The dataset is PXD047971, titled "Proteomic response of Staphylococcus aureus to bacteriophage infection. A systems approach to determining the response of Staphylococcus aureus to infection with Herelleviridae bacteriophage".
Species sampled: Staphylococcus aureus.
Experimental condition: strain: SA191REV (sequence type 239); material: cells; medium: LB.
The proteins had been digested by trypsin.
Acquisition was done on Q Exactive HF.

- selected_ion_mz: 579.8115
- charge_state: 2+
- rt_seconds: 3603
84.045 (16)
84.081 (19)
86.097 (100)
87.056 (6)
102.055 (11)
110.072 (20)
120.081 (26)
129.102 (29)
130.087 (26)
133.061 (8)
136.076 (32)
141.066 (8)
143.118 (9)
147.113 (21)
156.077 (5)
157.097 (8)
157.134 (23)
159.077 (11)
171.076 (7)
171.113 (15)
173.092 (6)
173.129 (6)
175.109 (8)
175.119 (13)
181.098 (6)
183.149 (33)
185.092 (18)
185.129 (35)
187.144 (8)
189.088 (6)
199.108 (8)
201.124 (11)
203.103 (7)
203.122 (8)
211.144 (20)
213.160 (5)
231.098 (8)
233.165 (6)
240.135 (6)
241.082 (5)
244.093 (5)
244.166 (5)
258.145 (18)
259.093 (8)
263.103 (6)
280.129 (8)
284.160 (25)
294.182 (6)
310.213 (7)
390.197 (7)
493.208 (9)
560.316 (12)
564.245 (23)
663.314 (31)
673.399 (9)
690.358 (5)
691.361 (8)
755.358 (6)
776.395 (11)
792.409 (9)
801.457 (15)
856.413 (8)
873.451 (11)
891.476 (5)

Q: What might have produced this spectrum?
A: IATPIVACNEK
Estimated confidence: 0.99
Runners-up: none

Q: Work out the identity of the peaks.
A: [(147.11, "y1"), (390.20, "y3"), (493.21, "y4"), (564.25, "y5"), (663.31, "y6"), (776.40, "y7"), (873.45, "y8"), (185.13, "b2"), (129.10, "y1-H2O"), (130.09, "y1-NH3"), (258.15, "y2-H2O"), (157.13, "a2"), (310.21, "int. PIV"), (84.05, "Imm-E-H2O"), (84.08, "Imm-K-NH3"), (86.10, "Imm-L/I"), (87.06, "Imm-N"), (102.06, "Imm-E")]

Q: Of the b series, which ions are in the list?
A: b2.

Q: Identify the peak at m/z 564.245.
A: The ion y5 gives the peak at m/z 564.245; it corresponds to the last 5 residues (ACNEK), charge 1+.

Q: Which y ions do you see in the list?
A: y1, y3, y4, y5, y6, y7 and y8.